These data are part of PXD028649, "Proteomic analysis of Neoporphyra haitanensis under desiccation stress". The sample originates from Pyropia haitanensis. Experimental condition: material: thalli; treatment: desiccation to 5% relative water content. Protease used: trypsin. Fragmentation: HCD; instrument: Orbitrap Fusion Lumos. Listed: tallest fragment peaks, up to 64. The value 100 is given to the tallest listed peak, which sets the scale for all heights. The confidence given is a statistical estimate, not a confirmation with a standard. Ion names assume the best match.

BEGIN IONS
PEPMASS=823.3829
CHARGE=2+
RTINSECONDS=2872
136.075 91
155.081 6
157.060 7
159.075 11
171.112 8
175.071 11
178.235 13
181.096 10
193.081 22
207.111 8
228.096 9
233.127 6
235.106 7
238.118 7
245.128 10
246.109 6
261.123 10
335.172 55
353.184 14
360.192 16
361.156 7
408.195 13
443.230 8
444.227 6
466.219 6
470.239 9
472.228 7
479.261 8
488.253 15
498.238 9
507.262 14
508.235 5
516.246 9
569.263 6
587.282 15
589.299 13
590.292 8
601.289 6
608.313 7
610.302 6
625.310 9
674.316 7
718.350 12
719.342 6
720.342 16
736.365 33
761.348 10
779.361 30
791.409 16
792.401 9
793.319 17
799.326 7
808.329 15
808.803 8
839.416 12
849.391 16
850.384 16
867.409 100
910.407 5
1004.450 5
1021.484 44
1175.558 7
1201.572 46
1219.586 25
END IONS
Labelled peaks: y2 (193.081), y8 (779.361), y9 (910.407), b2 (245.128), b3 (408.195), b4 (507.262), b5 (608.313), b6 (736.365), b7 (867.409), b9 (1021.484), b11 (1219.586), y2-H2O (175.071), y3-H2O (246.109), y8-H2O (761.348), b5-H2O (590.292), b6-H2O (718.350), b6-NH3 (719.342), b7-H2O (849.391), b7-NH3 (850.384), b9-NH3 (1004.450), b11-H2O (1201.572), a7 (839.416), internal-PG (155.081), internal-AS (159.075), internal-YA-CO (207.111), internal-PY-CO (233.127), internal-YA (235.106), internal-PY (261.123), internal-PGPT (353.184), internal-PYV (360.192), internal-TQM (361.156), internal-PGPTY (516.246), internal-PGPTYA (587.282), internal-PYVTQ (589.299), internal-PYVTQM (720.342), Imm-Y (136.075)
Sequence: FPYVTQMPGPTYASS
ID confidence: 99%
Modifications: none; Precursor error: +1.1 ppm; Matched intensity: 70%; Backbone bonds with an ion: 9 of 14; Precursor neutral mass: 1644.751 Da; Termini: one end was not made by the enzyme; Stretches of unproven order: F1-P2, P8-G9, P10-T11, Y12-A13